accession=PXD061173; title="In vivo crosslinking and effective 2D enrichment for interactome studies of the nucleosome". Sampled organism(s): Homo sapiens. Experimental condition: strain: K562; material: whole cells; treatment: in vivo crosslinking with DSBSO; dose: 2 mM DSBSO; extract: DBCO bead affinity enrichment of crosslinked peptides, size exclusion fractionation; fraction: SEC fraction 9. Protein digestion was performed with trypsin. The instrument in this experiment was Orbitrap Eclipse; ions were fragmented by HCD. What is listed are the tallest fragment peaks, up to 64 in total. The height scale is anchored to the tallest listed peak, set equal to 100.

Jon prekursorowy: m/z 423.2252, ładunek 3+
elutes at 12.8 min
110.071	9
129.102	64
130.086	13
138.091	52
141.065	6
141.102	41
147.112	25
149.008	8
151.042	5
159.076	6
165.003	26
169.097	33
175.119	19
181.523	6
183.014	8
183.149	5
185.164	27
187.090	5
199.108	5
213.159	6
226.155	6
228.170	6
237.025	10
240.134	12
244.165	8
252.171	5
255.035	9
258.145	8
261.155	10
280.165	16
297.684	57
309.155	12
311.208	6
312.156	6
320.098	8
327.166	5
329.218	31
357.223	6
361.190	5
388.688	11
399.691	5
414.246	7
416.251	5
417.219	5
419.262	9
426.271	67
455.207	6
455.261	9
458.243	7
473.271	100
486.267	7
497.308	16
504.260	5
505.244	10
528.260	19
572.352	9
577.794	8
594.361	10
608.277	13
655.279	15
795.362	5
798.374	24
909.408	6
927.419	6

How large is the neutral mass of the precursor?
The expression (m/z − 1.00728) × 3 evaluates to 1266.654 Da.

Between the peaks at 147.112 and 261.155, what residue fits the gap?
That is a gap of 114.043, so it matches asparagine (N) (residue mass 114.043).

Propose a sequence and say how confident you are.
{"IVKEPTSHDNK": "99%"}

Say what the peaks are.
[(147.112, "y_1"), (261.155, "y_2"), (798.374, "y_7"), (399.691, "y_7(2+)"), (927.419, "y_8"), (528.260, "y_9(2+)"), (577.794, "y_10(2+)"), (213.159, "b_2"), (504.260, "b_9(2+)"), (129.102, "y_1-18"), (130.086, "y_1-17"), (909.408, "y_8-18"), (455.207, "y_8-18(2+)"), (185.164, "a_2"), (417.219, "precursor-18(3+)"), (110.071, "immonium H")]

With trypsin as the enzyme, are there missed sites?
1, after K3.

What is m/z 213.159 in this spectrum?
The signal at m/z 213.159 is annotated b_2: the first 2 residues (IV), charge 1+.

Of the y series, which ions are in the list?
y1, y2, y7, y8, y9 and y10.